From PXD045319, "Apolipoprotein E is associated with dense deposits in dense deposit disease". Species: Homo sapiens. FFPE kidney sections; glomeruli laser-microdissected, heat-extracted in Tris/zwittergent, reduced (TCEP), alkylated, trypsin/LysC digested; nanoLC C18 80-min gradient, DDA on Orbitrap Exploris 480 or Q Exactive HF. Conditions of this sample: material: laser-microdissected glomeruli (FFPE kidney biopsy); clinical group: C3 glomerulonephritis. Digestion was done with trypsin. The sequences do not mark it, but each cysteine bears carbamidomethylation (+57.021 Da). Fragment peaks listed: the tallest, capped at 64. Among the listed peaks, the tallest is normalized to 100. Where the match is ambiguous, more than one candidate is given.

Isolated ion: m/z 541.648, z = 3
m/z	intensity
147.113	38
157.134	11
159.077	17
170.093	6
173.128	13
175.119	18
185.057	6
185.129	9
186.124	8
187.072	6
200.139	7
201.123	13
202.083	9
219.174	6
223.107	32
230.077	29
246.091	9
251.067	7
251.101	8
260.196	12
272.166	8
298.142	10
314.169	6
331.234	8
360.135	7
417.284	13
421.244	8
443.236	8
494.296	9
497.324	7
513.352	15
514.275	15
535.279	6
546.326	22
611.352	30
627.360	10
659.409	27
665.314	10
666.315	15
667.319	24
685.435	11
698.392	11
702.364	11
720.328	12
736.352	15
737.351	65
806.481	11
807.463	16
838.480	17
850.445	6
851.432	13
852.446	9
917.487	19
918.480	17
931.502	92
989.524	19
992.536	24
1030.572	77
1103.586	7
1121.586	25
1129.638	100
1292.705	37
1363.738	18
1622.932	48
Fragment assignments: y1 147.113; y2 260.196; y3 331.234; y4 494.296; y7 807.463; b4 513.352; b6 685.435; b8 931.502; b9 1030.572; b10 1129.638; b11 1292.705; b12 1363.738; p 1622.932; internal DVV 314.169
Call: R(+14.02)K(+14.02)TVTAMDVVYALK
Chance of being right: 0.85
Also possible: none in contention
Mods: methylation on R1 and methylation on K2
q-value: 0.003
Taxon: Homo sapiens
Precursor neutral mass: 1621.922 Da
Residues whose order the peaks leave open: R1-V4, T5-A6